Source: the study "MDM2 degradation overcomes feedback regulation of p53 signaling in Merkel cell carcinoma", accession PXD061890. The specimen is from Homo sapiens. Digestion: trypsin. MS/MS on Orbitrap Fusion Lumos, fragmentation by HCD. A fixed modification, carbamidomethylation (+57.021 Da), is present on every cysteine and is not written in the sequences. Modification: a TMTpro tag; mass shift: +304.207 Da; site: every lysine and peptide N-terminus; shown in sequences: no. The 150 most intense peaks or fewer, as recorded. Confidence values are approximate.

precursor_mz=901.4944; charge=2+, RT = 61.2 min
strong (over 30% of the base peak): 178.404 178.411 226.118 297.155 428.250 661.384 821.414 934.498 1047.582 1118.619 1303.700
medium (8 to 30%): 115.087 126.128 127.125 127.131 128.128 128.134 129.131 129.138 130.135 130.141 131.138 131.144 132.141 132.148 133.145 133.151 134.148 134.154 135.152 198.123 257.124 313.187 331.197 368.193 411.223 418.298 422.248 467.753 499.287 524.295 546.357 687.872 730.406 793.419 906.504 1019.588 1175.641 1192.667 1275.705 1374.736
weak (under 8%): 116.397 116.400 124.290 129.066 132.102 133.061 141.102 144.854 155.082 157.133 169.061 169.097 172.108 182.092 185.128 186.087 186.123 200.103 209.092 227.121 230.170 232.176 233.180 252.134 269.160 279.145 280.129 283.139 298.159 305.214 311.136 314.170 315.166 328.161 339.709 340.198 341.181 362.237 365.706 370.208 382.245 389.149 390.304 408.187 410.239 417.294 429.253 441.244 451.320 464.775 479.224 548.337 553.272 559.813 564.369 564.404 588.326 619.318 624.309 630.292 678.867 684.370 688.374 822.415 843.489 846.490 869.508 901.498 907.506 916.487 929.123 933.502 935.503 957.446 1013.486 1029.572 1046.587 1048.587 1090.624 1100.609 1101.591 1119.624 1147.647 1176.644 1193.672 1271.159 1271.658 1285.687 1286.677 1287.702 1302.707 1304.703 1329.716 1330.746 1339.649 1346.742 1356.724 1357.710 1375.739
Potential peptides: {"IQDCLLAGQAPQAL": "99%"}
Elemental formula: C72[13C]7H133N19[15N]2O24S
Monoisotopic mass: 1800.9729 Da
Matched intensity: 76%
Bond coverage: 11 of 13
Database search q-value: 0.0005
From protein: Protein timeless homolog (TIMELESS, Q9UNS1)
Species: Homo sapiens
Neutral mass: 1800.974 Da
Termini: one end was not made by the enzyme
Order taken from the database: Q12-L14
Peak annotations: y3 (331.197); y4 (428.250); y5 (499.287); y7 (684.370); b1 (418.298); b2 (546.357); b3 (661.384); b4 (821.414); b5 (934.498); b6 (1047.582); b7 (1118.619); b8 (1175.641); b9 (1303.700); b10 (1374.736); y2-18 (185.128); y3-18 (313.187); y3-17 (314.170); y4-18 (410.239); y4-17 (411.223); b5-18 (916.487); b6-18 (1029.572); b7-18 (1100.609); b7-17 (1101.591); b9-18 (1285.687); b10-18 (1356.724); b10-17 (1357.710); a1 (390.304); a4 (793.419); a5 (906.504); a6 (1019.588); a7 (1090.624); a8 (1147.647); a9 (1275.705); a10 (1346.742); prec^2 (901.498); int. AG (129.066); int. AP-28 (141.102); int. AP (169.097); int. QA-28 (172.108); int. GQ (186.087); int. PQ-28 (198.123); int. QA (200.103); int. PQ (226.118); int. AGQ (257.124); int. QAP (297.155); int. AGQA (328.161); int. APQA (368.193); int. LAGQ (370.208); int. DCL (389.149); tag ion (305.214); reporter ion (126.128); reporter ion (127.125); reporter ion (127.131); reporter ion (128.128); reporter ion (128.134); reporter ion (129.131); reporter ion (129.138); reporter ion (130.135); reporter ion (130.141); reporter ion (131.138); reporter ion (131.144); reporter ion (132.141); reporter ion (132.148); reporter ion (133.145); reporter ion (133.151); reporter ion (134.148); reporter ion (134.154); reporter ion (135.152); int. PQ isotope (227.121); int. QAP isotope (298.159); y4 isotope (429.253); b4 isotope (822.415); a5 isotope (907.506); b5 isotope (935.503); b6 isotope (1048.587); b7 isotope (1119.624); b8 isotope (1176.644); b9 isotope (1304.703); b10 isotope (1375.739)